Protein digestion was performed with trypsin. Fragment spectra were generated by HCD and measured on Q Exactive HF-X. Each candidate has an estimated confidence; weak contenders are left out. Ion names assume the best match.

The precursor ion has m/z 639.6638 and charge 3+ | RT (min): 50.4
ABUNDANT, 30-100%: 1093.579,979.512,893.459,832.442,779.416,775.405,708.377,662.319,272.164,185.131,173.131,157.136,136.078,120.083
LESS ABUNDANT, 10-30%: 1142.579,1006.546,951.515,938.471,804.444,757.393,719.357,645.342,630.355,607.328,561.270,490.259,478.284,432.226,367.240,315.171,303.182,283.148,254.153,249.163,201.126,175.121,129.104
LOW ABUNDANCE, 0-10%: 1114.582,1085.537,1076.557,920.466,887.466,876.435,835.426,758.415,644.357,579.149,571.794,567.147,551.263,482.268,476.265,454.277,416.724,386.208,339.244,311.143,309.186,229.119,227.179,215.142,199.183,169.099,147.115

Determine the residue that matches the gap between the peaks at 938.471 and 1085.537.
gap=147.066; residue=phenylalanine (F); residue mass=147.068

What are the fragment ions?
120.083: Imm-F; 136.078: Imm-Y; 169.099: int PA; 175.121: y(1)+; 215.142: int LT; 283.148: int FY-CO; 303.182: y(2)+; 311.143: int FY; 416.724: b(8)++; 432.226: y(3)+; 490.259: b(9)++; 551.263: b(5)+; 561.270: y(4)+; 571.794: b(10)++; 662.319: y(5)+; 719.357: b(7)+; 757.393: y(6)-H2O+; 775.405: y(6)+; 804.444: a(8)+; 832.442: b(8)+; 920.466: y(7)-H2O+; 938.471: y(7)+; 951.515: a(9)+; 979.512: b(9)+; 1085.537: y(8)+; 1114.582: a(10)+; 1142.579: b(10)+

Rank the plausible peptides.
GSSYRPAIFYLTEEQR, confident
Probably co-isolated: ALSLNATEGFVR [z=2] - 185.131: b(2)+; 272.164: b(3)+; 478.284: y(4)+; 607.328: y(5)+; 708.377: y(6)+; 779.416: y(7)+; 893.459: y(8)+; 1006.546: y(9)+; 1093.579: y(10)+